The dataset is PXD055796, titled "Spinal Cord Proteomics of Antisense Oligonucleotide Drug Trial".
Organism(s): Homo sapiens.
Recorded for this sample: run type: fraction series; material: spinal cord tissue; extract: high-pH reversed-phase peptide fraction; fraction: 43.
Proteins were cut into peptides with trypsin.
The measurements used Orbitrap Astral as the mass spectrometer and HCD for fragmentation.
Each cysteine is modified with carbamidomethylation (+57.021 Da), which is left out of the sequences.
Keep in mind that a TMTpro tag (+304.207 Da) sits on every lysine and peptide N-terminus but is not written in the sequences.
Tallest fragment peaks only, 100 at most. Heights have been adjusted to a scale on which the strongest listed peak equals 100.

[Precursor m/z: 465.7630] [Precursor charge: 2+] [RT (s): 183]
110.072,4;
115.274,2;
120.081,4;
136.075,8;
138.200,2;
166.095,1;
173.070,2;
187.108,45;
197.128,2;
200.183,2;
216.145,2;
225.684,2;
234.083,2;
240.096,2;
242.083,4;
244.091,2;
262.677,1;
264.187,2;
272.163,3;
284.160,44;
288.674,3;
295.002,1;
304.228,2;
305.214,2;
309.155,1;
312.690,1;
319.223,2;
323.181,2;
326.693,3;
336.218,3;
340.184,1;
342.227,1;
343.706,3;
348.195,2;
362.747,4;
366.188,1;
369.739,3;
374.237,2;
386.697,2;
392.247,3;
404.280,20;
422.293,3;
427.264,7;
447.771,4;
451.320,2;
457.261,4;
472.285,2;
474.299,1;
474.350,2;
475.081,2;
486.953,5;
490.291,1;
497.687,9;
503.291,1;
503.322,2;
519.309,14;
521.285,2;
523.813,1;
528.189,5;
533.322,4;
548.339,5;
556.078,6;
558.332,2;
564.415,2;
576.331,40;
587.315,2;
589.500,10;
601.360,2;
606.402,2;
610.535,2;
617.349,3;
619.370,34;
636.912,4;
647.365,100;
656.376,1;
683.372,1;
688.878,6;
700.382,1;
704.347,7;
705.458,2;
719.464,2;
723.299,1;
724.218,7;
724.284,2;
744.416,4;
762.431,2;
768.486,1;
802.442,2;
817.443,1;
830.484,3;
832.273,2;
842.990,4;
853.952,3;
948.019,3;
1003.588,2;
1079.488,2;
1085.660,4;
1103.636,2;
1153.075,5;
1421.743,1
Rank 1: VEGGPAP
Estimated confidence: 60%
Alternatives: another sequence or form, 40%
Peak annotations: y2 187.11, int(EGG) 244.09, y3 284.16, whole tag 305.21, b1 404.28, b2 533.32, a4 619.37, b4 647.37, b5 744.42